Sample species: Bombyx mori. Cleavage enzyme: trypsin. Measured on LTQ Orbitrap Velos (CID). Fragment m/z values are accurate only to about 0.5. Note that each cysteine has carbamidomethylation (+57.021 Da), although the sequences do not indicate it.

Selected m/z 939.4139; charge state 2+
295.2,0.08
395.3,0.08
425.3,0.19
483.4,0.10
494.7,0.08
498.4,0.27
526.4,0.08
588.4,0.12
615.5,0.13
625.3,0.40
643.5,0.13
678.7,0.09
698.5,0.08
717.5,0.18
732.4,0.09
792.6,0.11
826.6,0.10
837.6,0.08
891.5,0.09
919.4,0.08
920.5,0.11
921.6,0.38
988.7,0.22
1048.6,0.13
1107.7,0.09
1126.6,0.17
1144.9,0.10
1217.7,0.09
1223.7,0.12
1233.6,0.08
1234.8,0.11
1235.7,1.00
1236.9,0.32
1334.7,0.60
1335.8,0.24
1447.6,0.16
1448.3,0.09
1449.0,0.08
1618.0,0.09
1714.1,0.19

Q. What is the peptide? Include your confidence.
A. EGEDIVSCGTLEYYDK
How sure: 99%

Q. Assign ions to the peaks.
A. 425.3 [y3], 494.7 [y8++], 526.4 [b5-H2O], 588.4 [y4], 615.5 [a6], 625.3 [b6-H2O], 643.5 [b6], 717.5 [y5], 837.6 [y14-H2O++], 919.4 [a9], 988.7 [y8], 1048.6 [b10], 1217.7 [y10-H2O], 1235.7 [y10], 1236.9 [y10 isotope], 1334.7 [y11], 1335.8 [y11 isotope]